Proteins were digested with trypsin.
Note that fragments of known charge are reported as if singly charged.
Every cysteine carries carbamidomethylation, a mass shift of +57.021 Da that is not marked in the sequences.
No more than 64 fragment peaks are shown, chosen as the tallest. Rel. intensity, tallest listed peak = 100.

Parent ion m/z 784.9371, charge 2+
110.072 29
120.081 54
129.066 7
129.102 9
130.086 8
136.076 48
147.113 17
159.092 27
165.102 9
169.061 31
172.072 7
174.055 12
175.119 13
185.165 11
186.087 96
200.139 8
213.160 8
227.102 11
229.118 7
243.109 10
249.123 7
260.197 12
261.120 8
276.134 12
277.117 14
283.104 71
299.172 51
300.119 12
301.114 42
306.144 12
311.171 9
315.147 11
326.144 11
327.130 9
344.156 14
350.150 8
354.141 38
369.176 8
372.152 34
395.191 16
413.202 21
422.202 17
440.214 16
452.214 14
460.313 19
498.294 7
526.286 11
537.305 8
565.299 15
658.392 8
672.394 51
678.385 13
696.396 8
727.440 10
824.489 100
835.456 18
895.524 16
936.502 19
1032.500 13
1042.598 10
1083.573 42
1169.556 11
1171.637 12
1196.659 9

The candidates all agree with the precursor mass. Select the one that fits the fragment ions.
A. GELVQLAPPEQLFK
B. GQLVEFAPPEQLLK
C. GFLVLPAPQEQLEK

Chosen: B (GQLVEFAPPEQLLK).

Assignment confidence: 99%
Fragment matches: 120.081 (imm. F); 129.102 (y1-H2O+); 130.086 (y1-NH3+); 147.113 (y1+); 169.061 (b2-NH3+); 186.087 (b2+); 260.197 (y2+); 299.172 (b3+); 395.191 (internal APPE); 452.214 (internal PPEQ); 565.299 (internal PPEQL); 678.385 (internal PPEQLL); 727.440 (y6+); 824.489 (y7+); 895.524 (y8+); 1042.598 (y9+); 1171.637 (y10+)